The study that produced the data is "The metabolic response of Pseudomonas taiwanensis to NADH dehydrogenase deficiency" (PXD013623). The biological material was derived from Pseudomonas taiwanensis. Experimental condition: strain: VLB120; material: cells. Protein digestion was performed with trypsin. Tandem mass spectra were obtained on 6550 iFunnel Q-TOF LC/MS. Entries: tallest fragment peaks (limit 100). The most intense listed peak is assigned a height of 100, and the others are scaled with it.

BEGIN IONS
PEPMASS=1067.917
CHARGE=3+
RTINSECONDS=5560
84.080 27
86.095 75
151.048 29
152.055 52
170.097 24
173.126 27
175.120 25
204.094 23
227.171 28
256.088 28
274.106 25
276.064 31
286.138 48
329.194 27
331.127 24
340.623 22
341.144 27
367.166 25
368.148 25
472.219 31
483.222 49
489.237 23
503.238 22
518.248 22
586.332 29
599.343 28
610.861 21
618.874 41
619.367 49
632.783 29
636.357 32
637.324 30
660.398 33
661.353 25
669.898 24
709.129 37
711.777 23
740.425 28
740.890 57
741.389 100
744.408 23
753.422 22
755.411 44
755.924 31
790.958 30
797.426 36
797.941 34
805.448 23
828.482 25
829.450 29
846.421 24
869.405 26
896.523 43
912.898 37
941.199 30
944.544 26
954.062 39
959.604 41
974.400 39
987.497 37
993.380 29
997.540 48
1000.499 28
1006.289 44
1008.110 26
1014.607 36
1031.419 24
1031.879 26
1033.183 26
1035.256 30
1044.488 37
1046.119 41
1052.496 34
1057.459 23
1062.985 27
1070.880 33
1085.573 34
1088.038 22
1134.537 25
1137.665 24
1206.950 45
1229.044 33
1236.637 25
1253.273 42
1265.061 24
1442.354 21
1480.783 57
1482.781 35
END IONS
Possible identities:
#1 QLIQQALTQLVTDGVLPEGLSPAIQVENAR - fairly high, 90%
Modified residues: none; Chemical formula: C140H237N39O46; Share of listed intensity explained: 20%; Backbone bonds with an ion: 9 of 29; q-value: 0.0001; Species: Pseudomonas taiwanensis; Neutral mass: 3200.729 Da; Order taken from the database: Q1-T8, Q9-L10, V11-V15, P17-G19, L20-S21, P22-A23, I24-V26, E27-A29
Identified fragments:
mz,ion
86.095,L/I immonium
175.120,y1
472.219,y4-NH3
489.237,y4
599.343,y11++
740.890,y14++
741.389,y14++ 13C
797.426,y15++
829.450,y7
896.523,b8
997.540,y9
1137.665,b10
1480.783,y14